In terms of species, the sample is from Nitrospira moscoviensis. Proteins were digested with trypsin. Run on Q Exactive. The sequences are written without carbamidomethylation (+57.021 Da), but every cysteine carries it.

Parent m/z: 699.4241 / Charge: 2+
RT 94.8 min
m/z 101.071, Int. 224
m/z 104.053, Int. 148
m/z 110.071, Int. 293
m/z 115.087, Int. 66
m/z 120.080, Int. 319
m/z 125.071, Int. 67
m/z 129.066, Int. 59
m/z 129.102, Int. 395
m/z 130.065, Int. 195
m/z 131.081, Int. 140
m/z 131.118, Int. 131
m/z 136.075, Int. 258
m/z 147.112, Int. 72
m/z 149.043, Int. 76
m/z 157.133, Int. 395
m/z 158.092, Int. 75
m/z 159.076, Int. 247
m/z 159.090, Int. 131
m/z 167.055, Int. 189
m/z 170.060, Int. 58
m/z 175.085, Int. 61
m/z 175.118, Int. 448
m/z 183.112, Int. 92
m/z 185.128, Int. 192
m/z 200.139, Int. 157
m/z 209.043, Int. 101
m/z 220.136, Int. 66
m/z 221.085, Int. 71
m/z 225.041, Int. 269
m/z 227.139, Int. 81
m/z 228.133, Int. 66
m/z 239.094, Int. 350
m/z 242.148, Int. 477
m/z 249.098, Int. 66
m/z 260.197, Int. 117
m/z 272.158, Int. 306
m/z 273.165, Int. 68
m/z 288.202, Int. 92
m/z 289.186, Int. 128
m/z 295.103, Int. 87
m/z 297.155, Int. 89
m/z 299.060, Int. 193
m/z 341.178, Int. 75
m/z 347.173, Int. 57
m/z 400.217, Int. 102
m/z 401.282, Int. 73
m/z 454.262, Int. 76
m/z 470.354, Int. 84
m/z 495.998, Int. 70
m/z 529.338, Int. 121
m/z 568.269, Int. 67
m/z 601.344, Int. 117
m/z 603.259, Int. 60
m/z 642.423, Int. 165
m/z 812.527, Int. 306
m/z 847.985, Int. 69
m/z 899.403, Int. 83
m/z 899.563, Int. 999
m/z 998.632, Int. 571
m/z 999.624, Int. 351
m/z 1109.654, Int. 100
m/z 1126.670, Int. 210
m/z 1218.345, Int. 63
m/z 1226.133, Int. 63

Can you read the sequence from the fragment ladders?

The precursor sits at m/z 699.4241 with charge 2+, so the neutral mass is 1396.834 Da.

y ladder (C-terminus first), start = water + proton (19.018):
y1 175.118: +156.100 = R
y2 288.202: +113.084 = L/I
y3 401.282: +113.080 = L/I
y4 529.338: +128.056 = Q
y5 642.423: +113.085 = L/I
y7 812.527: +170.104 = a gap (could be A + V, or G + L/I, in either order)
y8 899.563: +87.036 = S
y9 998.632: +99.069 = V
What is left from the last y ion to MH+: 399.21 = a gap of unknown composition

From a start of one proton (1.007), the b ions read from the N-terminal end:
b2 159.076: +158.069 = a gap (could be A + S, or G + T, in either order)
b3 272.158: +113.082 = L/I
b4 400.217: +128.059 = Q

Together the steps give {158.069}LQVS{170.104}LQLLR, with each open stretch written as its mass. Leu and Ile weigh the same, so both are written L.

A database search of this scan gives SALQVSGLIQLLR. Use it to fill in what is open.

SA accounts for the 158.069 gap (calc. 158.069).
GL accounts for the 170.104 gap (calc. 170.106).
Calculated mass 1396.840 Da; observed 1396.834 Da.

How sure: 0.99
Peak labels:
175.118 → y1
288.202 → y2
401.282 → y3
529.338 → y4
642.423 → y5
812.527 → y7
899.563 → y8
998.632 → y9
1126.670 → y10
159.076 → b2
272.158 → b3
400.217 → b4
158.092 → y1-NH3
1109.654 → y10-NH3
131.081 → a2
101.071 → imm(Q)